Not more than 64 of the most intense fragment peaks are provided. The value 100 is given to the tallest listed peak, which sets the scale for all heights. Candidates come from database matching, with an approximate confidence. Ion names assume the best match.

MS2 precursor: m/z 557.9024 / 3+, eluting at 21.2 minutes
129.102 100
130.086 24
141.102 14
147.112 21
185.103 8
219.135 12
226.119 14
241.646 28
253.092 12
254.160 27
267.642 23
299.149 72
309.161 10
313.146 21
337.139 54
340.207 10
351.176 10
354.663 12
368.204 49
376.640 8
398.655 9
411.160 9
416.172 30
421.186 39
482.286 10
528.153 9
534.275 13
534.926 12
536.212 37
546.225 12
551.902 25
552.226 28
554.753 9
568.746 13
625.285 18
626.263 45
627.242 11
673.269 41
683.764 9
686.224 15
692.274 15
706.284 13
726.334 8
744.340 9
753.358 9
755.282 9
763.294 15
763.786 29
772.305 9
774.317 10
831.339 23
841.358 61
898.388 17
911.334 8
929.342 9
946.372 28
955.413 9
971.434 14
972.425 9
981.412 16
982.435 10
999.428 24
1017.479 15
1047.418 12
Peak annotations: 129.102 = y1-H2O, 130.086 = y1-NH3, 147.112 = y1, 253.092 = internal-HD, 254.160 = b2, 313.146 = b5 2+, 337.139 = y5 2+, 340.207 = a3, 351.176 = b3-NH3, 354.663 = b6-H2O 2+, 368.204 = b3, 411.160 = internal-DGTH, 416.172 = y7 2+, 421.186 = y3, 536.212 = y4, 551.902 = prec-H2O 3+, 552.226 = prec-NH3 3+, 568.746 = b10 2+, 625.285 = b5, 626.263 = b11 2+, 673.269 = y5, 706.284 = b12 2+, 726.334 = b6, 763.294 = b13 2+, 774.317 = y6, 831.339 = y7, 841.358 = b7, 898.388 = b8, 929.342 = y8-NH3, 946.372 = y8, 971.434 = a9, 981.412 = b9-H2O, 999.428 = b9, 1047.418 = y9
Best match: PRNPC[+57.0215]TDGTHDC[+57.0215]NK
Posterior probability: 99%
Molecular formula: C64H102N24O25S2
Calculated mass: 1670.6889 Da
Cleavages seen: 11 of 13
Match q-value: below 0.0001
Source protein: Thrombospondin-1 (THBS1, P07996)
Protein positions: 646-659

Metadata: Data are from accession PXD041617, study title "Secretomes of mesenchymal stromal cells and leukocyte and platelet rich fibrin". Origin (species): Homo sapiens. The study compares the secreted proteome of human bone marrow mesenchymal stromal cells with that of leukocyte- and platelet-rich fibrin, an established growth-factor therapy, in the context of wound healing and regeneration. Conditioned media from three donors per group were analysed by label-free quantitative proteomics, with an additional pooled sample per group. For digestion, trypsin was used. Spectra were acquired by HCD fragmentation; the instrument was LTQ Orbitrap Elite.